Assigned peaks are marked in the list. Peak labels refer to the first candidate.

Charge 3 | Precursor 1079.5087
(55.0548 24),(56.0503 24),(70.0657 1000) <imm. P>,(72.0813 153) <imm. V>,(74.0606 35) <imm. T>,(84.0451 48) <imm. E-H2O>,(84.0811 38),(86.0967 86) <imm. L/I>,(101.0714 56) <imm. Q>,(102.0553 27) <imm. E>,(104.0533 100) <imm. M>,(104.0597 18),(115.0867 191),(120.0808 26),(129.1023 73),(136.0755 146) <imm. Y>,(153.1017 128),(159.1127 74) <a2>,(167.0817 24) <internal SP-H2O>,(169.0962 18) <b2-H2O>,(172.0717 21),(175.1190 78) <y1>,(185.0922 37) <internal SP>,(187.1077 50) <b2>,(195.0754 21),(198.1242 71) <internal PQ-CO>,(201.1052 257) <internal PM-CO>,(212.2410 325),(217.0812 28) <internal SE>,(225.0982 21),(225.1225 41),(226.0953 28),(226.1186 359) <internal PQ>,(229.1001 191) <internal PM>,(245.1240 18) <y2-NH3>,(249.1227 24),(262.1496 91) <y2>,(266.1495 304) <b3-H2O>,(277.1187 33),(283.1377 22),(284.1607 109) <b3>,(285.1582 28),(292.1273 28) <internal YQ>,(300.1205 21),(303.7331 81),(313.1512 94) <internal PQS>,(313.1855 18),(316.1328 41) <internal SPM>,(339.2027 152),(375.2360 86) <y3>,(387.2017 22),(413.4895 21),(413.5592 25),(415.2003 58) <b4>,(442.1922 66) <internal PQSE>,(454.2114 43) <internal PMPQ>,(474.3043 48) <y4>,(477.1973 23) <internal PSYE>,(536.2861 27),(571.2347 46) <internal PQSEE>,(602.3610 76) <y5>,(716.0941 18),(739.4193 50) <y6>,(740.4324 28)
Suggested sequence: VSPMPQSEETETPSYETDYQVVHQVISR
Probability correct: 90%
Chemical formula: C139H214N36O51S
Precursor error: +2.0 ppm
Explained intensity: 73%
Bond coverage: 9 of 27
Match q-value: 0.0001
Order not fixed by the main ion series: V1-S2, P5-V22

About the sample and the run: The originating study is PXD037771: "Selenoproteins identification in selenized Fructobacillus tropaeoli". The sample analysed here came from Fructobacillus tropaeoli. Sample conditions: strain: CRL 2034; material: cell-free extract; medium: MRSf; time: 24 h growth; extract: size-exclusion chromatography selenium peak fraction, trypsin digest. The proteins underwent trypsin digestion. Instrument used: Q Exactive HF. Fragmentation used: HCD.